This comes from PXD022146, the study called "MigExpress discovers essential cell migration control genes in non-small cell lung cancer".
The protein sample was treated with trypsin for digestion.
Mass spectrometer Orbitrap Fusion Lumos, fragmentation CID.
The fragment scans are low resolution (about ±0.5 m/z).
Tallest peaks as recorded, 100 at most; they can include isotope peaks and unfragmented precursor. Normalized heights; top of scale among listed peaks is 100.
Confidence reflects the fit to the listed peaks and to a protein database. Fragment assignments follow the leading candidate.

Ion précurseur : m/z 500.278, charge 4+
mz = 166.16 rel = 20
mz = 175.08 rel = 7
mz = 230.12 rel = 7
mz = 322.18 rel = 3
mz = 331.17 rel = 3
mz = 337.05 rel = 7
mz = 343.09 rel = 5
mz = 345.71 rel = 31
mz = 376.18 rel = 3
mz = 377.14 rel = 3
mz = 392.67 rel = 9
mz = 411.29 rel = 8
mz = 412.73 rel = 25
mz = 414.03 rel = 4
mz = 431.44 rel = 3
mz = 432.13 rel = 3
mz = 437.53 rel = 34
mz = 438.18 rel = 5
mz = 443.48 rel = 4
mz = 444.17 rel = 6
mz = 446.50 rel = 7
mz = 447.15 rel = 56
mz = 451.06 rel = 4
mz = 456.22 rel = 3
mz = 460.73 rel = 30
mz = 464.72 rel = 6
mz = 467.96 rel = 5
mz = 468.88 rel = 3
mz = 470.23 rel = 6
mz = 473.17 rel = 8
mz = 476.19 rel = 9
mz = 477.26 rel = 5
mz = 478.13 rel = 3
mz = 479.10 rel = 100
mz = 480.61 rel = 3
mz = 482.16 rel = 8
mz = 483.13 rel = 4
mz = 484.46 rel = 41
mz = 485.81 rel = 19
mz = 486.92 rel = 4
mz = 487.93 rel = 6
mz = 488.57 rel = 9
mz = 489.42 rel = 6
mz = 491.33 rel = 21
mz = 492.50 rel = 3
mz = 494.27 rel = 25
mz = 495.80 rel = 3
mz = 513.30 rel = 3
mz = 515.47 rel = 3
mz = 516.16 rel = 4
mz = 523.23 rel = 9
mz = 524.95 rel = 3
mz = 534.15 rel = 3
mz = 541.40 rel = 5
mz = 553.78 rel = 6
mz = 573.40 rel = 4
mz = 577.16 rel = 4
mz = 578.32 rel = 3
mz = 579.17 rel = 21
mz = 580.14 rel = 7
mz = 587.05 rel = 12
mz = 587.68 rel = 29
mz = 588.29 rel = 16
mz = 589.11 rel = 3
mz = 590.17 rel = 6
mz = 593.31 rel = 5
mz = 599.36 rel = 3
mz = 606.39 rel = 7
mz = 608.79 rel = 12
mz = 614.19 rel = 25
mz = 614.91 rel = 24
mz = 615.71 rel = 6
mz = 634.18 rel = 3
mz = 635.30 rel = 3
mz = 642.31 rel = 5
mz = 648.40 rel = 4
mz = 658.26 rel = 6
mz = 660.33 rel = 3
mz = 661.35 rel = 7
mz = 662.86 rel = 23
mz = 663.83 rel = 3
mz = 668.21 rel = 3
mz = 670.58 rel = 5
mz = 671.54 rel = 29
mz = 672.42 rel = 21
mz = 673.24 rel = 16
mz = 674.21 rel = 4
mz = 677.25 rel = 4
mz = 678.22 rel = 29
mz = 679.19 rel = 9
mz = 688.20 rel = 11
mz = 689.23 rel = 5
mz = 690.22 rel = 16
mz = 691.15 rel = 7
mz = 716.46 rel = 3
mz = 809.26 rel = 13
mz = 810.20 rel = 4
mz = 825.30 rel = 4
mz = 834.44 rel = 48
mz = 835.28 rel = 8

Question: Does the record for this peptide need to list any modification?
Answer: Yes. Reportable: a TMT 6/10/11-plex tag on the N-terminus and a TMT 6/10/11-plex tag on K5.

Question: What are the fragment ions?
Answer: 166.16 y2++, 175.08 y1+, 331.17 y2+, 377.14 b1+, 412.73 y7++, 437.53 y9+++, 476.19 b2+ or y10+++, 523.23 b5++, 573.40 b3+, 588.29 b6++, 608.79 b12+++, 677.25 y6+, 688.20 b4+, 689.23 b4+ 13C, 834.44 b11++

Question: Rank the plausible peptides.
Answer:
- (tmt)-FVPDK(tmt)EFSGSDRR 0.99

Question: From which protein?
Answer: SNW domain-containing protein 1 (SNW1, Q13573), residues 472 to 484.

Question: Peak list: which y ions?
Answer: y1, y2, y6, y7 and y9.

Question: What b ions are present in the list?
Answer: b1, b3, b4, b5, b6, b11 and b12.

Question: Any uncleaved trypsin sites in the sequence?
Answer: Uncut after K5 and R12; total 2.